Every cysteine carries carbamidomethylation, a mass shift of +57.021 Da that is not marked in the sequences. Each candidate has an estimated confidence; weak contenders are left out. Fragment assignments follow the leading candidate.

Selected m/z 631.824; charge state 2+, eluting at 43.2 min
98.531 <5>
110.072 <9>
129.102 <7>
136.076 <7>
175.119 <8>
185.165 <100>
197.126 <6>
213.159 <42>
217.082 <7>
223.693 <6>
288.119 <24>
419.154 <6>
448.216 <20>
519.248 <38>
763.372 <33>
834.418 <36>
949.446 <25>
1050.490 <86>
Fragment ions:
175.12 y1 +R
448.22 y4 +SGE
519.25 y5 +A
763.37 y7 +MI
834.42 y8 +A
949.45 y9 +D
1050.49 y10 +T
213.16 b2 +VL
185.17 a2
217.08 int(TD)
288.12 int(TDA)
Sequence: VLTDAMIASGER
Confidence: 0.99
Molecular formula: C52H91N15O19S
Monoisotopic mass: 1261.6336 Da
Measured neutral mass: 1261.633 Da
Order not fixed by the main ion series: V1-L2, M6-I7, S9-E11

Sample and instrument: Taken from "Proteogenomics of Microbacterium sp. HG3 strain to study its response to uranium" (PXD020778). Sample source (organism): Microbacterium sp. Sample conditions: strain: HG3. Proteolytic enzyme: trypsin. The instrument was Q Exactive HF.